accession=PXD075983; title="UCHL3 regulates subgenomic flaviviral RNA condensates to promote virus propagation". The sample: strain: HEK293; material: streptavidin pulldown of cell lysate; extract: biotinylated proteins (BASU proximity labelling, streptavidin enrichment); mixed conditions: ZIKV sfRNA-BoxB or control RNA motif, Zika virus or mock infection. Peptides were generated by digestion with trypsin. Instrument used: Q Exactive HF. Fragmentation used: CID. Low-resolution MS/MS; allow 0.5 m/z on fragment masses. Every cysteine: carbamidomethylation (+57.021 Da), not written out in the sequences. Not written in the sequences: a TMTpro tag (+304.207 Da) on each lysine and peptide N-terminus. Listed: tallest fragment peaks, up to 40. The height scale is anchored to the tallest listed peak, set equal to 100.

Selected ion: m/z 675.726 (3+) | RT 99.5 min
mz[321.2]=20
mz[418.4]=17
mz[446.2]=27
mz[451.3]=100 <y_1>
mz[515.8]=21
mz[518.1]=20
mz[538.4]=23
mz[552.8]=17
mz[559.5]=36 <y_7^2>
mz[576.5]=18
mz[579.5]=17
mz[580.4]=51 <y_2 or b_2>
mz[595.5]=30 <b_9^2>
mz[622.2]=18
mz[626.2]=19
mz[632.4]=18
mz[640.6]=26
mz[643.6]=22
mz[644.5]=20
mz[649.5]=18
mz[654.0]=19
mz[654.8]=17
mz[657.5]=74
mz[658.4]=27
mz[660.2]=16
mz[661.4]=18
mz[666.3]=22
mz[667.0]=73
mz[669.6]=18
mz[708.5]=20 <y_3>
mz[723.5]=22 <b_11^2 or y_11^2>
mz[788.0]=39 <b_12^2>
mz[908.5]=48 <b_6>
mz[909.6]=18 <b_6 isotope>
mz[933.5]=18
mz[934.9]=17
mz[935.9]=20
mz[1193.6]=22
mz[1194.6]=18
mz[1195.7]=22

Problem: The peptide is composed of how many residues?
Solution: Residues: 13.

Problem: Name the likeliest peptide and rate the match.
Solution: QFSGALPLAQQEK (prob. 99%)

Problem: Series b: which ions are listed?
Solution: b6, b9 and b12.

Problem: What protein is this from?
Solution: Centrosomal protein of 290 kDa (CEP290, O15078), residues 1273 to 1285.